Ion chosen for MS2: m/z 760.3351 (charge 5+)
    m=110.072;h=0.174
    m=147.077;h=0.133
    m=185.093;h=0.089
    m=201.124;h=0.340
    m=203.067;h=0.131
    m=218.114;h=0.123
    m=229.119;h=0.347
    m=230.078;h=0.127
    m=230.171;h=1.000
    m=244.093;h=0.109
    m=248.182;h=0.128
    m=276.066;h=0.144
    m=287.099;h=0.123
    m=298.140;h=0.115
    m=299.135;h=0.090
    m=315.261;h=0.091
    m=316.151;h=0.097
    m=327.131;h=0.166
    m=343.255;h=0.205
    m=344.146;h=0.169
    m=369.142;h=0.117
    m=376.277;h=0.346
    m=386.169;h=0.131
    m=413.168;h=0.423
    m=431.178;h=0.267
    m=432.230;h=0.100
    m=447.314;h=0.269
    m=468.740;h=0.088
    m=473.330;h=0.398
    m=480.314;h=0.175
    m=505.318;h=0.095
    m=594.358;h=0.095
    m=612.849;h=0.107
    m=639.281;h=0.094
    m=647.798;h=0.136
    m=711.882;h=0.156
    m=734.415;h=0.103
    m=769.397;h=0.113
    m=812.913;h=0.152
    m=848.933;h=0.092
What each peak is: -
ID: unknown

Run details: Material from Mus musculus was analysed. Conditions of this sample: strain: C57BL/6J; material: pancreatic islets.